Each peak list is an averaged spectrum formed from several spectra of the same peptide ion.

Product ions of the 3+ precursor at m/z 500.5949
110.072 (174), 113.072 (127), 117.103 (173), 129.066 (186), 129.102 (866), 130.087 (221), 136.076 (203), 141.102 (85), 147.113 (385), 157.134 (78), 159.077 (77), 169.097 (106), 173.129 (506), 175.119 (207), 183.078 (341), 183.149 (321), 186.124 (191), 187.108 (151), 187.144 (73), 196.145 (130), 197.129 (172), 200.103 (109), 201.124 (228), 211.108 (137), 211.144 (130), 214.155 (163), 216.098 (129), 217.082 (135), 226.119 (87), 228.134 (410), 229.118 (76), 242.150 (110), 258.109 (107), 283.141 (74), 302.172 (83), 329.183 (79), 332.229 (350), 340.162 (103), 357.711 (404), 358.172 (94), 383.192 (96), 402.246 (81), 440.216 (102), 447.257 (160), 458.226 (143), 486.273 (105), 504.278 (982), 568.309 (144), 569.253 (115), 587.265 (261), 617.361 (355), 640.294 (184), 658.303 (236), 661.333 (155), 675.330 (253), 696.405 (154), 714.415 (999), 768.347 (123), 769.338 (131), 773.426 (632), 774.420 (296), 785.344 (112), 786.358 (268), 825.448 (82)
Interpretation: TN[+0.9840]LQEAQPLGN[+0.9840]GKK (0.98)
PTMs: deamidation on N2 and deamidation on N11
Molecular formula: C63H106N18O24
Calculated monoisotopic mass: 1498.7627 Da
Order not fixed by the main ion series: T1-N2, L3-Q4, G12-K13
Marked peaks: y1-H2O (129.102); y1-NH3 (130.087); y1 (147.113); internal-PL-CO (183.149); internal-GK (186.124); internal-AQ (200.103); internal-N[+0.9840]L-CO (201.124); internal-PL (211.144); internal-LQ-CO (214.155); b2 (217.082); internal-QP (226.119); internal-N[+0.9840]L (229.118); internal-LQ (242.150); internal-QE (258.109); a3 (302.172); y3 (332.229); y7 2+ (357.711); internal-GN[+0.9840]GK (358.172); internal-PLGN[+0.9840] (383.192); b4-H2O (440.216); y4 (447.257); b4 (458.226); y5 (504.278); internal-PLGN[+0.9840]GK (568.309); b5-H2O (569.253); b5 (587.265); y6 (617.361); b6-H2O (640.294); b6 (658.303); y7 (714.415); b7-H2O (768.347); b7-NH3 (769.338); b7 (786.358); y8-NH3 (825.448)

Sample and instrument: The sample was obtained from Escherichia coli. Fragmentation by HCD.